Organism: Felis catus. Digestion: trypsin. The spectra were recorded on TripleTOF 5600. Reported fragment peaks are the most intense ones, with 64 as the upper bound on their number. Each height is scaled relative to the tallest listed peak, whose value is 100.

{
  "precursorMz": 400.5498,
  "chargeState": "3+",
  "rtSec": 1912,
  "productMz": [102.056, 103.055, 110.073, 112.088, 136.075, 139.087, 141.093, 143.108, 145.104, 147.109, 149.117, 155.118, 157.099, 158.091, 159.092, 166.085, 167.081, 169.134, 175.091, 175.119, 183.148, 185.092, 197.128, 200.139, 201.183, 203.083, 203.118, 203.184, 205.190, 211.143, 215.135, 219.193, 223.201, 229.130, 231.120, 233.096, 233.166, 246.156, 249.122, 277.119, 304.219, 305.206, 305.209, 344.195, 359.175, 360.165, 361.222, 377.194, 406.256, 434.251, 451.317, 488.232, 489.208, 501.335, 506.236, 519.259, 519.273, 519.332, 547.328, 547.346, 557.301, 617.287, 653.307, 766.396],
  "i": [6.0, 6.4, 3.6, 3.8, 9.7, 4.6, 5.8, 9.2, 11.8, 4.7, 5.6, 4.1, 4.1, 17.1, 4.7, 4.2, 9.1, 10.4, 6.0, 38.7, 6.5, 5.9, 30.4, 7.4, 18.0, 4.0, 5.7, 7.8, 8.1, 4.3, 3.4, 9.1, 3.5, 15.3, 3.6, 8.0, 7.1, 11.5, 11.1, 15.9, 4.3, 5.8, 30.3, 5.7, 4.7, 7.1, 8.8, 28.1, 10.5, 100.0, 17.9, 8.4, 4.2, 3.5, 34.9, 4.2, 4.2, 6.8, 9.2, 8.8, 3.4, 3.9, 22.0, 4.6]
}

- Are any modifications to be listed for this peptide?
  Yes, modified as follows: an iTRAQ 8-plex tag on the N-terminus.

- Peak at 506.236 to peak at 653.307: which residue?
  A difference of 147.071 is observed; it matches phenylalanine (F), residue mass 147.068.

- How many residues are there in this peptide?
  Residue count: 7.

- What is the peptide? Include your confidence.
  [iTRAQ8plex]-ELFEMAR (prob. 0.99)

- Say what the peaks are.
  * 175.12 = y_1
* 246.16 = y_2
* 377.19 = y_3
* 506.24 = y_4
* 653.31 = y_5
* 766.40 = y_6
* 434.25 = b_1
* 547.35 = b_2
* 158.09 = y_1-NH3
* 229.13 = y_2-NH3
* 360.17 = y_3-NH3
* 488.23 = y_4-H2O
* 489.21 = y_4-NH3
* 406.26 = a_1
* 175.09 = int(MA-CO)
* 203.08 = int(MA)
* 249.12 = int(FE-CO)
* 277.12 = int(FE)
* 102.06 = imm. E
* 112.09 = imm. R-NH3

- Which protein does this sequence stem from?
  26S proteasome regulatory subunit 7 (PSMC2, A0ABI7XUM1), residues 259 to 265.

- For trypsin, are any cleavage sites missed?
  No site was missed.

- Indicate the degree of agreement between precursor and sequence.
  Calculation gives m/z 400.5514, hence an error of -3.9 ppm.

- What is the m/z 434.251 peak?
  The peak at m/z 434.251 is b_1: the first residue (E), charge 1+.